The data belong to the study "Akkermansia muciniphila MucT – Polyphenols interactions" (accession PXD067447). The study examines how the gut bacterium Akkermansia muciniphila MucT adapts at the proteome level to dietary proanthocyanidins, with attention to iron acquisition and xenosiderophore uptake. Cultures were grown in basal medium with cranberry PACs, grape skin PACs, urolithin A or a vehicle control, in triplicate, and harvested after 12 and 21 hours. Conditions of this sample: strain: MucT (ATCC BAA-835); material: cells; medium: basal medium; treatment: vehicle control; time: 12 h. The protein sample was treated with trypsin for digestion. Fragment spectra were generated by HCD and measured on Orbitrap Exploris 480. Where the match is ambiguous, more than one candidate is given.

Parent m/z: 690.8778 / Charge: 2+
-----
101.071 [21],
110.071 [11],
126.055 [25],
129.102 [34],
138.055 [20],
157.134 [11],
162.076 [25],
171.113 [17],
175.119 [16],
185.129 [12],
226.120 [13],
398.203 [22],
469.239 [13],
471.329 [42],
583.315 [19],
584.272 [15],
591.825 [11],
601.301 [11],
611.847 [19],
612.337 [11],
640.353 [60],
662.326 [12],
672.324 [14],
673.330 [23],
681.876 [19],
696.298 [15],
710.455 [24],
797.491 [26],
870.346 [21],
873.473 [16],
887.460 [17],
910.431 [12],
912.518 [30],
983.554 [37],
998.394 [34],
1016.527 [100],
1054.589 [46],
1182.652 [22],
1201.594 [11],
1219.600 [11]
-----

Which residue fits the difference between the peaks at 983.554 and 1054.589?
Observed difference: 71.035. Matching residue: alanine (A). Residue mass: 71.037.

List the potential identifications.
TPQAADSPAAPVKK [99%]

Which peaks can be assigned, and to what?
471.329 (y4) | 710.455 (y7) | 797.491 (y8) | 912.518 (y9) | 983.554 (y10) | 1054.589 (y11) | 1182.652 (y12) | 591.825 (y12^2) | 640.353 (y13^2) | 398.203 (b4) | 469.239 (b5) | 584.272 (b6) | 910.431 (b10) | 129.102 (y1-H2O) | 583.315 (y12-NH3^2) | 171.113 (a2) | 681.876 (p-H2O^2) | 226.120 (internal PQ) | 101.071 (immonium Q)

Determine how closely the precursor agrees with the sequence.
The calculated m/z comes out at 690.8777, for an error of +0.1 ppm.

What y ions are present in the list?
y4, y7, y8, y9, y10, y11, y12 and y13.

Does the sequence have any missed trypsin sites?
missed=1; after K13.

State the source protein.
Chromosomal replication initiator protein DnaA (dnaA, B2UL60), residues 106 to 119.